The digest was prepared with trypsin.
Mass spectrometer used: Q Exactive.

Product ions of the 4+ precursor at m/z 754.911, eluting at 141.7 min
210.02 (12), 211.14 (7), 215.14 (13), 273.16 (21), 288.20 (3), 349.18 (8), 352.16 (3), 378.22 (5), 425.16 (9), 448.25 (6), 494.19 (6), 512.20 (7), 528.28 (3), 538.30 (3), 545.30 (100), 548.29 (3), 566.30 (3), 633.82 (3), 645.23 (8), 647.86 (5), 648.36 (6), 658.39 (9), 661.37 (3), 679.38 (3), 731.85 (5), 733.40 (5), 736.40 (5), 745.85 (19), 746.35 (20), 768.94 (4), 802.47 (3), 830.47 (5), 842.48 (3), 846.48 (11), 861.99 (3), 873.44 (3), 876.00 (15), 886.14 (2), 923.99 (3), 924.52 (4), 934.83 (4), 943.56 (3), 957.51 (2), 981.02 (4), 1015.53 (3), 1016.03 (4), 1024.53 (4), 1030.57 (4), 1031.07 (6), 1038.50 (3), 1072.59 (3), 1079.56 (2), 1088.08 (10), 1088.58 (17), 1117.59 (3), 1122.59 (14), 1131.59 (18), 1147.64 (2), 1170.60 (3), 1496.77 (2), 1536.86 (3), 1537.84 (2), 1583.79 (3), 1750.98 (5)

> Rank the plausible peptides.
TLFGFLGKIDELRLFPPDDSPLPVSSR (confidence 99%)

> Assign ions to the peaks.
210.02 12 n/a
211.14 7 int. PL
215.14 13 b2
273.16 21 y5++
288.20 3 n/a
349.18 8 y3
352.16 3 int. FGF
378.22 5 y7++
425.16 9 int. PPDD
448.25 6 y4
494.19 6 n/a
512.20 7 int. PPDDS
528.28 3 y5-NH3
538.30 3 b10-NH3++
545.30 100 y5
548.29 3 b5-H2O
566.30 3 b5
633.82 3 y12++
645.23 8 n/a
647.86 5 n/a
648.36 6 n/a
658.39 9 y6
661.37 3 b6-H2O
679.38 3 b6
731.85 5 n/a
733.40 5 n/a
736.40 5 b7
745.85 19 n/a
746.35 20 n/a
768.94 4 n/a
802.47 3 b14++
830.47 5 n/a
842.48 3 y8
846.48 11 b8-H2O
861.99 3 n/a
873.44 3 n/a
876.00 15 b15++
886.14 2 n/a
923.99 3 n/a
924.52 4 b16++
934.83 4 y25+++
943.56 3 n/a
957.51 2 y9
981.02 4 n/a
1015.53 3 n/a
1016.03 4 n/a
1024.53 4 n/a
1030.57 4 b18++
1031.07 6 b18++ isotope
1038.50 3 n/a
1072.59 3 n/a
1079.56 2 b19-NH3++
1088.08 10 b19++
1088.58 17 b19++ isotope
1117.59 3 n/a
1122.59 14 b20-H2O++
1131.59 18 b20++
1147.64 2 n/a
1170.60 3 n/a
1496.77 2 n/a
1536.86 3 n/a
1537.84 2 n/a
1583.79 3 n/a
1750.98 5 b15

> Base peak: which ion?
The peak at m/z 545.30 is assigned to y5, which represents the last 5 residues (PVSSR), charge 1+.